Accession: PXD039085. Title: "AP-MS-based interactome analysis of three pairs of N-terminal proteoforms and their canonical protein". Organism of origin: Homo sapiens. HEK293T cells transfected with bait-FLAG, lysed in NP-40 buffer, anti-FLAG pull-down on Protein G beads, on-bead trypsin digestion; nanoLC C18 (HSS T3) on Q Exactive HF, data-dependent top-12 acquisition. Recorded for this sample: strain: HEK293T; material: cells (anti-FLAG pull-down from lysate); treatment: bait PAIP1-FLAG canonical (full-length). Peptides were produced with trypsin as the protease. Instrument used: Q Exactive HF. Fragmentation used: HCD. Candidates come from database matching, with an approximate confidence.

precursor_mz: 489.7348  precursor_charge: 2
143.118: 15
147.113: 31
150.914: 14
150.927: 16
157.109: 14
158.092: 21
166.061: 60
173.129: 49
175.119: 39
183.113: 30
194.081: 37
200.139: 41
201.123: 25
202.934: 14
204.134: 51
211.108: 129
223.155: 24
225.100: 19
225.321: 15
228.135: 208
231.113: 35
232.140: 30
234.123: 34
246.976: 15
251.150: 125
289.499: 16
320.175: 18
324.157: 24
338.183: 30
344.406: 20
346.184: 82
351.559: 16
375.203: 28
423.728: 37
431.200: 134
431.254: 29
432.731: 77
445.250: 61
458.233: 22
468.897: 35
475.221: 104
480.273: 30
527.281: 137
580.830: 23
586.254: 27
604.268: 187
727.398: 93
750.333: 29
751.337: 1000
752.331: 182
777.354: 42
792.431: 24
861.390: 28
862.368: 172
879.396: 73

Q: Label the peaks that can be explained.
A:
157.109,y1-H2O
158.092,y1-NH3
175.119,y1
200.139,a2
211.108,b2-NH3
228.135,b2
232.140,y2
346.184,y3
375.203,b3
431.200,y7-H2O^2
475.221,y4
586.254,y5-H2O
604.268,y5
751.337,y6
861.390,y7-H2O
862.368,y7-NH3
879.396,y7

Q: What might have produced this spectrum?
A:
- VQFEENGR, 0.99

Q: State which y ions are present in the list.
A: y1, y2, y3, y4, y5, y6 and y7.

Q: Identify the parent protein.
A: T-complex protein 1 subunit gamma (CCT3, P49368), residues 183 to 190.

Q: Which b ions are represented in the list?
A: b2 and b3.